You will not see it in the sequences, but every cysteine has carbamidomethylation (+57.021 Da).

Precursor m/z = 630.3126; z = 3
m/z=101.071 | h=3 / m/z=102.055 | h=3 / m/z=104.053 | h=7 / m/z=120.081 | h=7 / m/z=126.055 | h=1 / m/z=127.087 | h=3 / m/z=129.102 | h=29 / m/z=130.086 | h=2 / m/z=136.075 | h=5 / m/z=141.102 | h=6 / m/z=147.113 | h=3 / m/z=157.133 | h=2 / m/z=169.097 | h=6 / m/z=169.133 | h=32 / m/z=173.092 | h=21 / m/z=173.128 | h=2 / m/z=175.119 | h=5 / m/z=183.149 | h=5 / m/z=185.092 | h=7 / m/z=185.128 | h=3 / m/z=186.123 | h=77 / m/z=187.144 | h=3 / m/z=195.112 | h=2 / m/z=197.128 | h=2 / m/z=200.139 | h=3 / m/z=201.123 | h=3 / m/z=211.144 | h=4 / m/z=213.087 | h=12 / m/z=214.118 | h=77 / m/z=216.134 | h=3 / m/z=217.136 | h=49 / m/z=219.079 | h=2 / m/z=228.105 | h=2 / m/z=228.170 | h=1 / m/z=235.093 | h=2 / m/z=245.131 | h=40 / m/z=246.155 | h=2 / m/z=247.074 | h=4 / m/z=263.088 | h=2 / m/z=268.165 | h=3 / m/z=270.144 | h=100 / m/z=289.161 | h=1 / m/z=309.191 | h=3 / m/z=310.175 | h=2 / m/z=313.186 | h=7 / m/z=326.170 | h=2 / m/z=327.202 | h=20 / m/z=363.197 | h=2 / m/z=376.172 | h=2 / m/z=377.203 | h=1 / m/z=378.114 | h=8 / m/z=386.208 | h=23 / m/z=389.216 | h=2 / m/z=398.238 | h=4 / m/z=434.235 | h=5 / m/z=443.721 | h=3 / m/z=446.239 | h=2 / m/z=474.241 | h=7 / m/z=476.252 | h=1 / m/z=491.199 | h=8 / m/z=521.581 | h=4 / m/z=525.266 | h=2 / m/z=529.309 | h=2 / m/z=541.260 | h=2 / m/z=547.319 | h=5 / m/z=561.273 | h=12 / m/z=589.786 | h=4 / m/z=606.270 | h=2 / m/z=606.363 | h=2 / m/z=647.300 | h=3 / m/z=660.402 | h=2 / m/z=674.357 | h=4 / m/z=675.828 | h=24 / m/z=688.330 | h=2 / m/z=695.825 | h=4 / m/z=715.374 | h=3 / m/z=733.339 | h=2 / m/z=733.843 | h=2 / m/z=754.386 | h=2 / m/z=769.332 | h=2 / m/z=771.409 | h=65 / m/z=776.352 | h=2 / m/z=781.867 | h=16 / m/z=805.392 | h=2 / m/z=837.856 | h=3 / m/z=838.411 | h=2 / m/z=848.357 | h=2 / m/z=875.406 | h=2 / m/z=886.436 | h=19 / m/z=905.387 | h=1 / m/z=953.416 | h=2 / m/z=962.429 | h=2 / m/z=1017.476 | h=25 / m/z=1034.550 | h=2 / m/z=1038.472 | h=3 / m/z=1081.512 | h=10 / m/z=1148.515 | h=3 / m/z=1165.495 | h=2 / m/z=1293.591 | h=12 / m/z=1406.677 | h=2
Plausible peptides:
1) NVIPDPSKYCGPYKPPG (99%)
Modifications: only the fixed ones | Theoretical neutral mass: 1887.9189 Da | Mass error: -1.6 ppm | From protein: N(4)-(beta-N-acetylglucosaminyl)-L-asparaginase (AGA, P20933) | Protein positions: 170-186 | Measured neutral mass: 1887.916 Da | Stretches of unproven order: N1-V2, P6-K8, G11-Y13, P16-G17
Assignments: 270.144 -> y3 | 214.118 -> b2 | 186.123 -> a2 | 675.828 -> y12²⁺ | 173.092 -> y2 | 327.202 -> b3 | 781.867 -> y14²⁺ | 313.186 -> int PSK | 136.075 -> imm(Y) | 521.581 -> y14³⁺ | 398.238 -> y4 | 1038.472 -> y9 | 309.191 -> b3-H2O | 715.374 -> y7 | 838.411 -> y15²⁺ | 326.170 -> int IPD | 446.239 -> int GPYK | 688.330 -> int PDPSKY | 310.175 -> b3-NH3 | 525.266 -> int PDPSK | 389.216 -> int PYK | 733.843 -> y13²⁺+i | 875.406 -> y8 | 733.339 -> y13²⁺ | 476.252 -> int PSKY

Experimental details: Species of origin: Homo sapiens. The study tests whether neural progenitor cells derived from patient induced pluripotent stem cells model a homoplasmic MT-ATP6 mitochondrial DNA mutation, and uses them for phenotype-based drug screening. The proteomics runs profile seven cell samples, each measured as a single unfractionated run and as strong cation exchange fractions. Fragmentation = HCD.